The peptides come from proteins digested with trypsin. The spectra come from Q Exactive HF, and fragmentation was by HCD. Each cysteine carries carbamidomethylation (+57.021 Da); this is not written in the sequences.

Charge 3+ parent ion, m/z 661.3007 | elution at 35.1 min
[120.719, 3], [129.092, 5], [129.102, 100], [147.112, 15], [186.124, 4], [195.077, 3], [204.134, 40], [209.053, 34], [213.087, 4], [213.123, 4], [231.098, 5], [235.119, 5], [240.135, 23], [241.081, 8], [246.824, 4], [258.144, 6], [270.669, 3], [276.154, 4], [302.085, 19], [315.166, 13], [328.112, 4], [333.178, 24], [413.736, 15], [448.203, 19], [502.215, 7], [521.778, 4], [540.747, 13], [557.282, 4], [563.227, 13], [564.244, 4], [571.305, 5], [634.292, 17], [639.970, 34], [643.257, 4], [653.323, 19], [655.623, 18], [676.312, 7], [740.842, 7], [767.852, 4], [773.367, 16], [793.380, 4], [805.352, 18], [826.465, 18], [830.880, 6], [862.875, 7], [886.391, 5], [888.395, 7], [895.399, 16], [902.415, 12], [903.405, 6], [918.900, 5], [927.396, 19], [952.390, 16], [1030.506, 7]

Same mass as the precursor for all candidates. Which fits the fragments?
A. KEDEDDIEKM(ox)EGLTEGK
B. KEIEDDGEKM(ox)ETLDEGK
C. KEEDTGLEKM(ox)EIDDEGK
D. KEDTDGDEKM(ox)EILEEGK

Choice C (KEEDTGLEKM(ox)EIDDEGK).

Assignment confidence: 99%
Annotation: 129.102 = y1-H2O+, 204.134 = y2+, 639.970 = precursor-CH4SO+++, 333.178 = y3+, 240.135 = b2-H2O+, 927.396 = y16++, 448.203 = y4+, 805.352 = y7+, 655.623 = precursor-NH3+++, 895.399 = y16-CH4SO++, 773.367 = b7+, 952.390 = y8+, 147.112 = y1+, 315.166 = y3-H2O+, 563.227 = y5+, 540.747 = y9++, 902.415 = b8+, 740.842 = y13++, 676.312 = y6+, 888.395 = y8-CH4SO+, 502.215 = b4+, 862.875 = y15++, 1030.506 = b9+, 258.144 = b2+, 830.880 = y15-CH4SO++, 918.900 = y16-NH3++, 643.257 = b6-NH3+, 767.852 = b13++, 186.124 = y2-H2O+